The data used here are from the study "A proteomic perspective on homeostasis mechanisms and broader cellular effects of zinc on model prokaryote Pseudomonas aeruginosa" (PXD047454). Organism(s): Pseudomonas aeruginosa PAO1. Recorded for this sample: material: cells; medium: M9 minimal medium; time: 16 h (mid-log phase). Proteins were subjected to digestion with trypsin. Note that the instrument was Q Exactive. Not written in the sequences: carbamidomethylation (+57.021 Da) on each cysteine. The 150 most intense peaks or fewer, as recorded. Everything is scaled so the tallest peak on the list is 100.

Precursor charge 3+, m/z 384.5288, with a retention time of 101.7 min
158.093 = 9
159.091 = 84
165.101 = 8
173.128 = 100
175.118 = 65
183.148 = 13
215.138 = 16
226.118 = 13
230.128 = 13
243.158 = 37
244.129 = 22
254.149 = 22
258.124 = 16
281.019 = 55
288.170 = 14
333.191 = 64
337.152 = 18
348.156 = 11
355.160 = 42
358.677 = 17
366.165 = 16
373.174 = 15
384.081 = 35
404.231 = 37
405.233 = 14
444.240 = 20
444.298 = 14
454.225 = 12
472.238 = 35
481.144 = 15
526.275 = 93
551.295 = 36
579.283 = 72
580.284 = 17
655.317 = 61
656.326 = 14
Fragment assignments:
- y2, 333.191
- y3, 404.231
- y4, 551.295
- b2, 244.129
- b3, 373.174
- b4, 472.238
- b2-H2O, 226.118
- b3-H2O, 355.160
- b4-H2O, 454.225
- b6-NH3²⁺, 366.165
- int(EFA), 348.156
- immonium W, 159.091
- y3 M+1, 405.233
Best candidate: KDEVEFAWK
Est. probability: 99%
PTMs: none; Chemical formula: C54H78N12O16; Theoretical neutral mass: 1150.5659 Da; Bonds covered: 6 of 8; Source protein: Glucose-6-phosphate 1-dehydrogenase (zwf, O68282); Neutral mass: 1150.565 Da; Order taken from the database: K1-D2, W8-K9